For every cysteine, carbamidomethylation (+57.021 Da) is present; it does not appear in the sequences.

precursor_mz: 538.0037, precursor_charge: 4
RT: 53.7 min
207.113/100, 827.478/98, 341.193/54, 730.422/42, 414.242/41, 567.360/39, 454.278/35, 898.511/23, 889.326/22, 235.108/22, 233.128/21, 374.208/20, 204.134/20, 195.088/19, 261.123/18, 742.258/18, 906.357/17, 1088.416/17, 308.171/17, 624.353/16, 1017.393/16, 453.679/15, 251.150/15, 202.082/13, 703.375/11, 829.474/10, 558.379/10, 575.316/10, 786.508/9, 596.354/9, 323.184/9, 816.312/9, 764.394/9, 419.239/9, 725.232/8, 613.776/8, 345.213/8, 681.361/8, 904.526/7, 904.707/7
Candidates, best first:
1) AYSNCQHDFQAPYLLHGK | strong, 90%
Molecular formula: C96H137N27O28S; Calculated monoisotopic mass: 2147.9847 Da; Mass error: +0.5 ppm; Bond coverage: 8 of 17; From protein: MICOS complex subunit MIC10 (MICOS10, Q5TGZ0); Neutral mass: 2147.986 Da
Labelled peaks:
195.088 → int. HG
202.082 → int. SN
204.134 → y2
207.113 → a2
233.128 → int. PY-CO
235.108 → b2
251.150 → int. LH
261.123 → int. PY
308.171 → int. LHG
323.184 → y3-H2O
341.193 → y3
374.208 → int. PYL
414.242 → y7(2+)
454.278 → y4
567.360 → y5
624.353 → int. PYLLH
730.422 → y6
827.478 → y7
898.511 → y8

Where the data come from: The origin of the sample is Homo sapiens. Experimental condition: material: cells; genotype: wild type EGFR; treatment: EGF; extract: EGFR immunoprecipitate; method: AP-MS, Q Exactive. Peptide fragmentation: HCD.